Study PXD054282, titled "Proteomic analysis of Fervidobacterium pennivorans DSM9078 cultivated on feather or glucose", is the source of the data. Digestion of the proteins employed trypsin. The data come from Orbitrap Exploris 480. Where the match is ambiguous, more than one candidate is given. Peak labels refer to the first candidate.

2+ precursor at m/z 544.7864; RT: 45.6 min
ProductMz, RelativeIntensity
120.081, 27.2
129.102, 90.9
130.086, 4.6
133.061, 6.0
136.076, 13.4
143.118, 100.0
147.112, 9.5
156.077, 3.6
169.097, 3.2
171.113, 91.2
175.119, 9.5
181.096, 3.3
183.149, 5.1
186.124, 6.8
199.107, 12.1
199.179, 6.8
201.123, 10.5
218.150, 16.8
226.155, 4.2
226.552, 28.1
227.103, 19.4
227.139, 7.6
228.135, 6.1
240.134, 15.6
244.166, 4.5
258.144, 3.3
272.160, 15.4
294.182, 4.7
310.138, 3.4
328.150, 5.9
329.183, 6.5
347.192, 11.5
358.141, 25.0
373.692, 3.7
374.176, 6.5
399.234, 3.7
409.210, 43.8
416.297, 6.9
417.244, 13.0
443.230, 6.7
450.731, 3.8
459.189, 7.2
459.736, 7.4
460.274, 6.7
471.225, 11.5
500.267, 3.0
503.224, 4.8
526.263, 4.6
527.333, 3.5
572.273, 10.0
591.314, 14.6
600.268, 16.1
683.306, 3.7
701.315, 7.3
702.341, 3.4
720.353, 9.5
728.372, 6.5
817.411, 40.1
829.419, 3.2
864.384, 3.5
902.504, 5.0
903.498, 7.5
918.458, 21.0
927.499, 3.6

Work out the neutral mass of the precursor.
1087.558 Da, which is the difference m/z − 1.00728 multiplied by 2.

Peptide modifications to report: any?
No.

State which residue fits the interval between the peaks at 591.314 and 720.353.
Difference 129.039, in line with glutamate (E) (residue mass 129.043).

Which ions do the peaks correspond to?
y2 218.150, y3 347.192, y4 460.274, y5 591.314, y6 720.353, y7 817.411, y7(2+) 409.210, y8 918.458, y8(2+) 459.736, b2 171.113, b3 272.160, b9(2+) 500.267, y2-NH3 201.123, y3-H2O 329.183, y8-H2O(2+) 450.731, a2 143.118, a3 244.166, int. TP-H2O 181.096, int. TP 199.107, int. PE 227.103, int. EK-H2O 240.134, int. EK 258.144, int. TPE-H2O 310.138, int. TPE 328.150, int. PEM 358.141, int. EMI 374.176, int. TPEM 459.189, int. PEMI 471.225, int. PEMIE 600.268

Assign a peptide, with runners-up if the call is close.
AVTPEMIEKA
Match probability: 99%

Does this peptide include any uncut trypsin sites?
1 (after K9).

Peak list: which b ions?
b2, b3 and b9.